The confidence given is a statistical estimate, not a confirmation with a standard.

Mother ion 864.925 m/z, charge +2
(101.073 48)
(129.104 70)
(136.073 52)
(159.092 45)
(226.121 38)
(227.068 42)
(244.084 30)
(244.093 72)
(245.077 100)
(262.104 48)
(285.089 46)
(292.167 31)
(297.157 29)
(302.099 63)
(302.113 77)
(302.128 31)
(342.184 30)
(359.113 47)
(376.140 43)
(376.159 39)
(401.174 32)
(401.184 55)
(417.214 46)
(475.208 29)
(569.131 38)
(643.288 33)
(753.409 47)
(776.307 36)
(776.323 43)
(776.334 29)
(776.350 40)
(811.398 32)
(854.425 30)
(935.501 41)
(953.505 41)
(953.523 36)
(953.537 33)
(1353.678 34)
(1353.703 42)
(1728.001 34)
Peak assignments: y2 +QD (262.104), y4 +GG (376.140), y5 +V (475.208), y7 +WD (776.323), b2 +YK (292.167), b6 (753.409), b7 +T (854.425), b8 +V (953.505), b11 +WDV (1353.678), y2-H2O (244.093), y2-NH3 (245.077), y3-NH3 (302.099), y4-NH3 (359.113), b8-H2O (935.501), internal WD (302.113), internal VWD (401.184), Imm-Q (101.073), Imm-Y (136.073), Imm-W (159.092)
Possible peptides: {"YKNISFTVWDVGGQD": 0.99}
Modifications: none
Chemical formula: C79H113N19O25
Calculated mass: 1727.8155 Da
Backbone bonds with an ion: 7 of 14
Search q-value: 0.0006
Order not fixed by the main ion series: Y1-K2, N3-F6, W9-D10, Q14-D15

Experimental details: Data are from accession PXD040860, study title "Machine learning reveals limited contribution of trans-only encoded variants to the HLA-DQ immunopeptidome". The biological source of the sample is Homo sapiens. Conditions of this sample: run type: fraction series; strain: IHW09060; material: HLA-homozygous B lymphoblastoid cells; medium: RPMI with 15% fetal bovine serum and sodium pyruvate; extract: HLA-DQ-bound peptides (SPVL3 antibody affinity eluate); fraction: RP-HPLC fraction 24. Sample preparation did not include digestion with a protease. For these measurements the instrument was TripleTOF 5600.